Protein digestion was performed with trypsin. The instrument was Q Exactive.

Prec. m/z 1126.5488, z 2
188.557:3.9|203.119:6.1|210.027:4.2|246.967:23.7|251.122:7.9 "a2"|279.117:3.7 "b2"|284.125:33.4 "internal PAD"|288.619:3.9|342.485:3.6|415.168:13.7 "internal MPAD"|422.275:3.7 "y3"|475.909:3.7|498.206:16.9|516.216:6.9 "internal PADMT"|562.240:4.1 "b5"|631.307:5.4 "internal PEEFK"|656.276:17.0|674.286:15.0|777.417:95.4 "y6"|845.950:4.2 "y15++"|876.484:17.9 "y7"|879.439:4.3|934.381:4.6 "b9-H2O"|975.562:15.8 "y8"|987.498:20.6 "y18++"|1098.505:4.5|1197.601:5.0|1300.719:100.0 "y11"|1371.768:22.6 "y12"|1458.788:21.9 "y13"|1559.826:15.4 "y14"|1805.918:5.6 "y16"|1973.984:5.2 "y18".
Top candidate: FMPADMTSAPEVVVPEEFKK
Estimated confidence: near certain
Other possibilities: none close
Modified residues: none; Elemental formula: C102H158N22O31S2; Precursor mass error: -3.3 ppm; Share of listed intensity explained: 79%; Cleavages seen: 11 of 19; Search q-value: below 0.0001; Precursor neutral mass: 2251.083 Da